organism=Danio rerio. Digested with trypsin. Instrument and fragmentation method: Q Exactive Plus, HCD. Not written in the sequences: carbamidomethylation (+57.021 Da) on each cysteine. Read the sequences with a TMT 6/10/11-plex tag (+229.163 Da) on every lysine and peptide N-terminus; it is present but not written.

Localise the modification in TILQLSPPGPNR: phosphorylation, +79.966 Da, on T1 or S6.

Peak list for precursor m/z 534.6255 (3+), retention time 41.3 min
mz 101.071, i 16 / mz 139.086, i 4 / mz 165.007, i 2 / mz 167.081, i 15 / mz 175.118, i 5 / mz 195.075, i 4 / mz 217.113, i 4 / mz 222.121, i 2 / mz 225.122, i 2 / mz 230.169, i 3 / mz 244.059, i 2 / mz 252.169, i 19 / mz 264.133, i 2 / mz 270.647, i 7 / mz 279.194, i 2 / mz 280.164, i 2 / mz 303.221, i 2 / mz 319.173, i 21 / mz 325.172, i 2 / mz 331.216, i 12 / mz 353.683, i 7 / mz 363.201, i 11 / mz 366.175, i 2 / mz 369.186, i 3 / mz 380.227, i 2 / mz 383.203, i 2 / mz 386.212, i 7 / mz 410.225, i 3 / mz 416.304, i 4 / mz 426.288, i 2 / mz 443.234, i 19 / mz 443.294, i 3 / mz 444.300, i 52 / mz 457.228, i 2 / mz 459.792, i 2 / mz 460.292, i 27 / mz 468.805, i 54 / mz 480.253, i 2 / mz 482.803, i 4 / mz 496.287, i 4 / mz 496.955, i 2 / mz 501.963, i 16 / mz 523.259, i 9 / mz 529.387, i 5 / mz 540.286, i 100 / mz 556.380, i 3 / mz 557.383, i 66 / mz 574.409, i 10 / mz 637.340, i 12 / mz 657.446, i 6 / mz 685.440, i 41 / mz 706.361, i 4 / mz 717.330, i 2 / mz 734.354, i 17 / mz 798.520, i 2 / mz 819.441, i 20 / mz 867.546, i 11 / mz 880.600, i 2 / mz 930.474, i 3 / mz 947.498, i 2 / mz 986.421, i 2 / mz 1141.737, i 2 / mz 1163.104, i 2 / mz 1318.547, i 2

What is seen for b2 at 444.300, b3 at 557.383 and b4 at 685.440 fits S6 and does not fit T1. The modification resides on S6; written in full, TILQLS[+79.9663]PPGPNR.

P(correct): 0.99
Marked peaks: 101.071 [immonium Q]; 175.118 [y1]; 222.121 [y4++]; 230.169 [intact tag]; 270.647 [y5++]; 303.221 [a1]; 319.173 [y6++]; 331.216 [b1]; 353.683 [y7-H3PO4++]; 366.175 [internal PGPN]; 369.186 [y3-NH3]; 386.212 [y3]; 410.225 [y8-H3PO4++]; 416.304 [a2]; 426.288 [b2-H2O]; 443.234 [y4]; 444.300 [b2]; 501.963 [prec-H3PO4+++]; 523.259 [y5-NH3]; 529.387 [a3]; 540.286 [y5]; 557.383 [b3]; 637.340 [y6]; 657.446 [a4]; 685.440 [b4]; 706.361 [y7-H3PO4]; 798.520 [b5]; 819.441 [y8-H3PO4]; 867.546 [b6-H3PO4]